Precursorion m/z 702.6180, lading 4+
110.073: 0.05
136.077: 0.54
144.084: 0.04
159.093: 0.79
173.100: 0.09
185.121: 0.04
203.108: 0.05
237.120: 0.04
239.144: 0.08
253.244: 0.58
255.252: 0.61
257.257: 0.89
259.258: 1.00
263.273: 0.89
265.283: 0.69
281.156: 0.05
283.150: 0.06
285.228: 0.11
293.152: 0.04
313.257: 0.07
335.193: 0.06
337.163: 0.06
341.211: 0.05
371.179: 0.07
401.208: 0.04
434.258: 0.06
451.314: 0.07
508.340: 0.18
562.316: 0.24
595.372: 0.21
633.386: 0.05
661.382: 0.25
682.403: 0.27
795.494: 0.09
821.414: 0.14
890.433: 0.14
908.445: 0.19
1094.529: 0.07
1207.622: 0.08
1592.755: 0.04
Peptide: [TMTpro]-EQVC[Carbamidomethyl]SWLAEQGLGSYLSSGK[TMTpro]
ID confidence: very strong
Modifications: a TMTpro tag on the N-terminus, carbamidomethylation on C4 and a TMTpro tag on K20 | Elemental formula: C111[13C]14H197N27[15N]4O39S | Precursor mass error: -1.0 ppm | Intensity explained: 37% | Cleavages seen: 13 of 19 | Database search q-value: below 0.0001 | Neutral mass: 2806.443 Da | Order not fixed by the main ion series: A8-G11, L12-Y15
Ion assignments: 451.31 -> y1+, 508.34 -> y2+, 595.37 -> y3+, 682.40 -> y4+, 795.49 -> y5+, 434.26 -> b1+, 562.32 -> b2+, 661.38 -> b3+, 821.41 -> b4+, 908.45 -> b5+, 1094.53 -> b6+, 1207.62 -> b7+, 1592.76 -> b11+, 890.43 -> b5-H2O+, 633.39 -> a3+, 136.08 -> immonium Y, 159.09 -> immonium W

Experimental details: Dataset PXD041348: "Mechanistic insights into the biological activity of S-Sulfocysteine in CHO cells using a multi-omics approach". Organism(s): Cricetulus griseus. The protease used was trypsin. What were the spectra measured on? timsTOF Pro.